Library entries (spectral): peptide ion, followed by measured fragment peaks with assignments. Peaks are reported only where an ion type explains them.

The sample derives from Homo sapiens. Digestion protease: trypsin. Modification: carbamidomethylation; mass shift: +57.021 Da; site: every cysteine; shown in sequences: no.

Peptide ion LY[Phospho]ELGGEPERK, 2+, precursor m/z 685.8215
486.161 | 71 b3,
529.309 | 21 y4,
599.250 | 29 b4,
629.278 | 9 y10^2+,
658.355 | 11 y5,
715.372 | 21 y6,
772.395 | 100 y7,
842.331 | 17 b7,
885.477 | 27 y8,
1014.520 | 40 y9
Posterior probability: 0.99

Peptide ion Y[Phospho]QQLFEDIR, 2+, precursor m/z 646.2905
288.200 | 15 y2,
344.098 | 5 a2,
355.067 | 10 b2-NH3,
372.089 | 14 b2,
482.143 | 8 b3-H2O,
483.128 | 9 b3-NH3,
500.157 | 16 b3,
515.767 | 6 y8-H2O^2+,
532.268 | 33 y4,
613.234 | 16 b4,
637.775 | 5 prec-NH3^2+,
638.273 | 6 prec-NH3^2+ M+1,
661.327 | 5 y5-H2O,
679.344 | 100 y5,
792.423 | 45 y6,
872.319 | 5 b6-NH3,
903.461 | 5 y7-NH3,
920.485 | 68 y7,
1031.507 | 6 y8-NH3
Posterior probability: 0.99